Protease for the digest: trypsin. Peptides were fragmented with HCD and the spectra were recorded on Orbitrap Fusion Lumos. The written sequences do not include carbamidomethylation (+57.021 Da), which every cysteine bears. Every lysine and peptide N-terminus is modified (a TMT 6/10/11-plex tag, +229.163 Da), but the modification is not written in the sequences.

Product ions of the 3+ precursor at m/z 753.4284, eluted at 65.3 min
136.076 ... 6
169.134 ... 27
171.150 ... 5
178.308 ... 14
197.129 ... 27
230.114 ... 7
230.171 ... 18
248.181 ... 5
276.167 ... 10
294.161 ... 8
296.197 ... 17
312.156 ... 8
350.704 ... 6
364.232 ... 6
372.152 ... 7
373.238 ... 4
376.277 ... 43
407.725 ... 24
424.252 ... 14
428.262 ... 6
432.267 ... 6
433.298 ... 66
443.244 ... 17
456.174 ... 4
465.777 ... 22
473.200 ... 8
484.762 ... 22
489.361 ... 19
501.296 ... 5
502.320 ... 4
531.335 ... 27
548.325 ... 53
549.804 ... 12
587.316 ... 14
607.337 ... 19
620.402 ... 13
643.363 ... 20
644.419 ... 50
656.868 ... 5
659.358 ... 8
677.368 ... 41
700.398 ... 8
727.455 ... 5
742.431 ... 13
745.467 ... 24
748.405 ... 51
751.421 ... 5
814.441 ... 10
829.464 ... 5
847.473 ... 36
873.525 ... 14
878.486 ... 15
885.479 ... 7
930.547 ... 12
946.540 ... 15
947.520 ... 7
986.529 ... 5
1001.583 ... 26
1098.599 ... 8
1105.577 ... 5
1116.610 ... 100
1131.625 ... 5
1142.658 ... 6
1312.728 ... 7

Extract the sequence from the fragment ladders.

The precursor appears at m/z 753.4284 with charge 3+; its neutral mass is 2257.263 Da.

y ions, from the C-terminus, starting at water plus a proton (19.018):
y1 376.277: +357.259 = K(+229.16)
y2 433.298: +57.021 = G
y3 548.325: +115.027 = D
y4 677.368: +129.043 = E
y5 748.405: +71.037 = A
y6 847.473: +99.068 = V
y7 946.540: +99.067 = V
y9 1142.658: +196.118 = perhaps P + V (order unknown)
Last y -> MH+ (whole peptide): 1115.61 = unidentified residues

The b series is read from the N-terminus and starts from a proton (1.007):
b2 432.267: +431.260 = perhaps A + M, or T + T, after taking off the terminal +229.16 (order unknown)
b3 531.335: +99.068 = V
b4 644.419: +113.084 = L/I
b5 745.467: +101.048 = T
b6 873.525: +128.058 = Q
b7 930.547: +57.022 = G
b8 1001.583: +71.036 = A
b9 1116.610: +115.027 = D
b11 1312.728: +196.118 = perhaps P + V (order unknown)

So far the sequence reads [gap 431.260]VLTQGAD[gap 196.118]VVAEDGK, with masses in place of the unread parts. Mass does not tell L from I, so L stands for either.

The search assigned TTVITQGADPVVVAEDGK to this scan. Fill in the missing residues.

The gap of 431.260 is [TMT6plex]-TT, calculated 431.258.
The gap of 196.118 is PV, calculated 196.121.
Calculated mass 2257.257 Da; observed 2257.263 Da.

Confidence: very high, 99%
Interpreted peaks:
169.134,internal PV-CO
197.129,internal PV
230.114,internal TQ
230.171,intact tag
296.197,internal PVV
312.156,internal DPV
372.152,internal QGAD
376.277,y1
432.267,b2
433.298,y2
531.335,b3
548.325,y3
644.419,b4
659.358,y4-H2O
677.368,y4
727.455,b5-H2O
745.467,b5
748.405,y5
829.464,y6-H2O
847.473,y6
873.525,b6
930.547,b7
946.540,y7
1001.583,b8
1098.599,b9-H2O
1116.610,b9
1142.658,y9
1312.728,b11